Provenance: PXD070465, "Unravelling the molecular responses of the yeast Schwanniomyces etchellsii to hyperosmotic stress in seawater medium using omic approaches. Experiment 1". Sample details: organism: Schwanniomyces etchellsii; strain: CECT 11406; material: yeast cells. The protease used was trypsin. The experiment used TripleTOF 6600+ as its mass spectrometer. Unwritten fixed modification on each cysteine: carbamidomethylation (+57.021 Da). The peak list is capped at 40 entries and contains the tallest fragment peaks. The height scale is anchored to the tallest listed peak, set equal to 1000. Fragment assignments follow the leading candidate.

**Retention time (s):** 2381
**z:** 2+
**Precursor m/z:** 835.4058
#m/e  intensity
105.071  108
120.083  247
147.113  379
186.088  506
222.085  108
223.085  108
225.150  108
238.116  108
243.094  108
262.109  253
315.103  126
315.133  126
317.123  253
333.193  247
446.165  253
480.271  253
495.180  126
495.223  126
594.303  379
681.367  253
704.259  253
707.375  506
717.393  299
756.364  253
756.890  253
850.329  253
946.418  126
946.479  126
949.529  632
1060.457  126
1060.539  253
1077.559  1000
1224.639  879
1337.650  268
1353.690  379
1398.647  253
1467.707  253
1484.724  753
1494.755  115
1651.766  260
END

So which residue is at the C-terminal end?
Lysine, symbol K.

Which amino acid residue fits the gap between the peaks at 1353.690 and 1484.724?
With a residue mass of 131.040, methionine (M) matches the gap of 131.034.

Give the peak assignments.
147.113 is y(1)+ +K | 333.193 is y(2)+ +W | 594.303 is y(4)+ +NF | 707.375 is y(5)+ +I | 949.529 is y(7)+ +EL | 1077.559 is y(8)+ +Q | 1224.639 is y(9)+ +F | 1353.690 is y(10)+ +E | 1484.724 is y(11)+ +M | 186.088 is b(2)+ +GQ | 317.123 is b(3)+ +M | 446.165 is b(4)+ +E | 850.329 is b(7)+ +FQE | 1060.539 is y(8)-NH3+ | 1467.707 is y(11)-NH3+ | 704.259 is b(6)-NH3+ | 120.083 is imm. F

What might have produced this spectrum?
GQMEFQELINFWK
Est. probability: 0.99

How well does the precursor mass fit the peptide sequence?
A theoretical m/z of 835.4058 puts the error at 0.0 ppm.

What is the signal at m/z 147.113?
Ion y(1)+ is the peak at m/z 147.113: the last residue (K), charge 1+.

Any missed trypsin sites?
None present.

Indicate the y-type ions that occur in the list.
y1, y2, y4, y5, y7, y8, y9, y10 and y11.